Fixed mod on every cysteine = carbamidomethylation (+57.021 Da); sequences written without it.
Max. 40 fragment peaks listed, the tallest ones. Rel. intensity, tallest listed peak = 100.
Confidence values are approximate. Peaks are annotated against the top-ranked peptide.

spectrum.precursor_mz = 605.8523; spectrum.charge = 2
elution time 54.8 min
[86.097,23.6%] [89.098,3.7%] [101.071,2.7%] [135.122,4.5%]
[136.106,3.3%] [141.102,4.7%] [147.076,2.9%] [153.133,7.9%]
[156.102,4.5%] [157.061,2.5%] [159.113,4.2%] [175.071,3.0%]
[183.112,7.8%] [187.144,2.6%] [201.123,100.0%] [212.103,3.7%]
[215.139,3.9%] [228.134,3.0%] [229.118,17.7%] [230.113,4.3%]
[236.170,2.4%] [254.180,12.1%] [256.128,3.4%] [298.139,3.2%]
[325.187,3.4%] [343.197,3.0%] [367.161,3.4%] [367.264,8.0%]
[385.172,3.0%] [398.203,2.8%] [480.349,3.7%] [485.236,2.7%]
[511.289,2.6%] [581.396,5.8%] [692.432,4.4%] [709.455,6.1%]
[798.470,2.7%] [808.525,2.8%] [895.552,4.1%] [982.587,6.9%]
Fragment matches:
201.123,a2
86.097,immonium L/I
229.118,b2
254.180,y2
367.264,y3
153.133,y1
982.587,y9
709.455,y6
581.396,y5
135.122,y1-H2O
692.432,y6-NH3
230.113,internal-QT
895.552,y8
215.139,internal-TL
480.349,y4
212.103,internal-QT-H2O
325.187,internal-QTL-H2O
136.106,y1-NH3
298.139,b3-H2O
228.134,internal-VQ
175.071,internal-SS
385.172,b4-H2O
343.197,internal-QTL
147.076,internal-SS-CO
808.525,y7
101.071,immonium Q
187.144,internal-TL-CO
157.061,internal-SS-H2O
236.170,y2-H2O
Best match: DLSSVQTLLTK[Label:13C(6)]
Probability correct: 99%
Could also be: none
Precursor error: -0.9 ppm | Share of listed intensity explained: 86% | Bonds covered: 9 of 10 | From protein: Spectrin alpha chain, non-erythrocytic 1 (SPTAN1, Q13813) | Measured neutral mass: 1209.690 Da | Order taken from the database: D1-L2

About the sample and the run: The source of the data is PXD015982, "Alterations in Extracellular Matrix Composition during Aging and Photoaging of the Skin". Material from Homo sapiens was analysed. Experimental condition: material: skin, forearm (sun-exposed). Proteolytic enzyme: trypsin. Acquired on LTQ Orbitrap Velos.